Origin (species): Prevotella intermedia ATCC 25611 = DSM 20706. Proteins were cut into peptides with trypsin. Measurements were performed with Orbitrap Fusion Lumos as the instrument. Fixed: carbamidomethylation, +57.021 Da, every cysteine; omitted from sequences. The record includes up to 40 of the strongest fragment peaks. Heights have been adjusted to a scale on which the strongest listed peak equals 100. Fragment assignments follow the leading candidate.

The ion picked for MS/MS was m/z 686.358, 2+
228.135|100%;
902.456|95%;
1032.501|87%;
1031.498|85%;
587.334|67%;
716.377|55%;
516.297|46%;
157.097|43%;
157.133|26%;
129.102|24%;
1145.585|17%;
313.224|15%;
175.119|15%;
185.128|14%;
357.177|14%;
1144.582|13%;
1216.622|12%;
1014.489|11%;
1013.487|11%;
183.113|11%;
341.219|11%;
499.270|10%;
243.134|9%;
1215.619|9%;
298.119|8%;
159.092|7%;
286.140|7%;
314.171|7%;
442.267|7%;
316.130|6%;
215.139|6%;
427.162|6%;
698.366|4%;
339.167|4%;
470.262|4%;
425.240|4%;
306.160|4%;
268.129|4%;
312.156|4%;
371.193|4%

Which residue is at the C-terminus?
It is arginine (R).

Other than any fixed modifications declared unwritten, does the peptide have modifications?
No modifications to list.

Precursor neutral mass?
(m/z − 1.00728) × 2 = 1370.701 Da.

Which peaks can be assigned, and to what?
mz,ion
175.119,y1 +R
306.160,y2 +M
516.297,y4 +PL
587.334,y5 +A
716.377,y6 +E
902.456,y7 +W
1031.498,y8 +E
1144.582,y9 +I
1215.619,y10 +A
157.097,b2 +GV
228.135,b3 +A
341.219,b4 +I
470.262,b5 +E
499.270,y4-NH3
698.366,y6-H2O
1013.487,y8-H2O
129.102,a2
313.224,a4
442.267,a5
157.133,int AI-CO
185.128,int AI
215.139,int IE-CO
243.134,int IE
298.119,int EW-H2O
314.171,int AIE
316.130,int EW
159.092,immonium W
1014.489,y8-H2O iso1
1032.501,y8 iso1
1145.585,y9 iso1
1216.622,y10 iso1

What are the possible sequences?
#1 GVAIEWEAPLMR (confidence 99%)

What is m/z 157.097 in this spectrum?
The ion observed at m/z 157.097 is b2. It represents the first 2 residues (GV), charge 1+.

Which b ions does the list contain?
b2, b3, b4 and b5.